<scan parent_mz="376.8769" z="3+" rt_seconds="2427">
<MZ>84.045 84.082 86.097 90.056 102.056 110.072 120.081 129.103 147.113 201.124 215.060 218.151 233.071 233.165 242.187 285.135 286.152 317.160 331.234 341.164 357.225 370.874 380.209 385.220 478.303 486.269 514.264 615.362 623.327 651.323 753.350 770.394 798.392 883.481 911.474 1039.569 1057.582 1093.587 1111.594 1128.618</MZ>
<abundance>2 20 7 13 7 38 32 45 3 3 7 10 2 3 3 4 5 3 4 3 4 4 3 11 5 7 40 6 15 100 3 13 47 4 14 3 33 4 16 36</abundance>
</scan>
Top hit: REVEHFLKA
Probability correct: 99%
Close rivals: nothing close
Mods: none
Molecular formula: C51H81N15O14
Mass error: +0.1 ppm
Intensity explained: 79%
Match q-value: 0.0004
Protein: Monocarboxylate transporter 4 (SLC16A3, O15427)
Order not fixed by the main ion series: R1-E2
Assignments:
mz,ion
651.32,b5
798.39,b6
514.26,b4
110.07,imm(H)
1128.62,p
120.08,imm(F)
84.08,imm(K-NH3)
623.33,a5
911.47,b7
770.39,a6
90.06,y1
385.22,b3
218.15,y2
86.10,imm(L/I)
486.27,a4
102.06,imm(E)
615.36,y5
478.30,y4
286.15,b2
357.23,a3
883.48,a7
285.14,internal HF
370.87,p-H2O(3+)
331.23,y3
1039.57,b8
242.19,internal LK
201.12,y2-NH3
317.16,b5-H2O(2+)
84.05,imm(E-H2O)

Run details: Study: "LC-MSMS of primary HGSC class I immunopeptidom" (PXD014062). The sample material stems from Homo sapiens. Sample details: material: ovarian tumor tissue; clinical group: high-grade serous ovarian carcinoma; extract: MHC class I immunoprecipitated peptides (W6/32). The samples were not digested with a protease. Instrument of acquisition: Q Exactive HF.